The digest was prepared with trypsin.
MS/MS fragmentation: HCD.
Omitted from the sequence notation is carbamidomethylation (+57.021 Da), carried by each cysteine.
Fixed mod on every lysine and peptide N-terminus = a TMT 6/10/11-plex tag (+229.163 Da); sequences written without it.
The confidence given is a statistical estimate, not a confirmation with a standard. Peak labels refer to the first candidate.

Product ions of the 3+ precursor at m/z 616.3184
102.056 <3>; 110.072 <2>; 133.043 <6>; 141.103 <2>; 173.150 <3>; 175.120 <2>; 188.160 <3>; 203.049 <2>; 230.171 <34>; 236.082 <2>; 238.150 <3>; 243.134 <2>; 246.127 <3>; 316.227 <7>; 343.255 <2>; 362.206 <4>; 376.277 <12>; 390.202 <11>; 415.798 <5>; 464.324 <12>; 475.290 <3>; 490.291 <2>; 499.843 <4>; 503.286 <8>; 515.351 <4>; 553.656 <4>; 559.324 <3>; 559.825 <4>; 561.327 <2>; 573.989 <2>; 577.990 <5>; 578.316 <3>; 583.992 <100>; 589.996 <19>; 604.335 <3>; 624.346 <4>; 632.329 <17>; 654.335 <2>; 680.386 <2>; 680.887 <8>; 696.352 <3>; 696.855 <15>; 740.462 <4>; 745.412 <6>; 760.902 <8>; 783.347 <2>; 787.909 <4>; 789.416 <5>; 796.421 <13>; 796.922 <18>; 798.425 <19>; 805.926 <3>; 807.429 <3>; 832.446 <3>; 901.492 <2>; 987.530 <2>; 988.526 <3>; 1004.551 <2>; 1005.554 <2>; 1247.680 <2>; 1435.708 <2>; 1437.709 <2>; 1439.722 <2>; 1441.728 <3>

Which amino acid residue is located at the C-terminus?
The residue is lysine (K).

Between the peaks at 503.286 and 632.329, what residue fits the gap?
The residue mass of glutamate (E) is 129.043, which matches the gap of 129.043.

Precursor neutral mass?
Taking the proton mass 1.00728 off the m/z and then multiplying by 3 gives 1845.933 Da.

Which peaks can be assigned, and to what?
- Imm-E, 102.056
- Imm-C(cam), 133.043
- whole tag, 230.171
- y3++, 316.227
- a1, 362.206
- y1, 376.277
- b1, 390.202
- a2, 475.290
- b2, 503.286
- y2-NH3, 515.351
- y8-H3PO4++, 559.324
- a3, 604.335
- b3, 632.329
- y10-H3PO4++, 680.386
- b4, 745.412
- b5, 832.446
- y7-H3PO4, 1004.551
- y7-H3PO4 iso1, 1005.554
- y10-H2O, 1439.722

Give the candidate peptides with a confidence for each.
1) CIELSCGS[Phospho]VRK - 0.95